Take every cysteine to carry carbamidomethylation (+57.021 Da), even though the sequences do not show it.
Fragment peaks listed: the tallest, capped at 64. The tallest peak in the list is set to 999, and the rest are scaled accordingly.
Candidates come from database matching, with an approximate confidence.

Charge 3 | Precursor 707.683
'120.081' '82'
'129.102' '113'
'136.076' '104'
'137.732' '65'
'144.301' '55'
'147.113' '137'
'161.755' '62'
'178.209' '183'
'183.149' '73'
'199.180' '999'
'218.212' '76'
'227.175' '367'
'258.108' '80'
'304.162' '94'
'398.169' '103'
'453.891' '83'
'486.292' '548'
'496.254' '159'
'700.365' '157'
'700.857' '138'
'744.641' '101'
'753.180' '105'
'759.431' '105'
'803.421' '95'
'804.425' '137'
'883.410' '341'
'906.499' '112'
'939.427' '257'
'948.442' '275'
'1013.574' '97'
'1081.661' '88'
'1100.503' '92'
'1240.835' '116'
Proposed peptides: {"LLEGASFMDNHFTTAPLEK": "90%"}
Molecular formula: C95H145N23O30S
Theoretical neutral mass: 2120.0248 Da
Explained intensity: 59%
Bonds covered: 6 of 18
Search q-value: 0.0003
Residues whose order the peaks leave open: G4-H11, T13-A15, P16-E18
Assignments:
199.18 → a(2)
486.29 → y(4)
227.18 → b(2)
883.41 → y(16)++
939.43 → y(17)-NH3++
700.37 → b(7)-H2O
147.11 → y(1)
129.10 → y(1)-H2O
906.50 → y(8)
759.43 → y(7)
120.08 → Imm-F
258.11 → internal EGA

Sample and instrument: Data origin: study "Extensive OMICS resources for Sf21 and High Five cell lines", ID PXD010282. Species listed for the study: Spodoptera frugiperda and Trichoplusia ni. Protease: trypsin. Where isotope peaks gave a fragment's charge, it was converted to its singly charged m/z.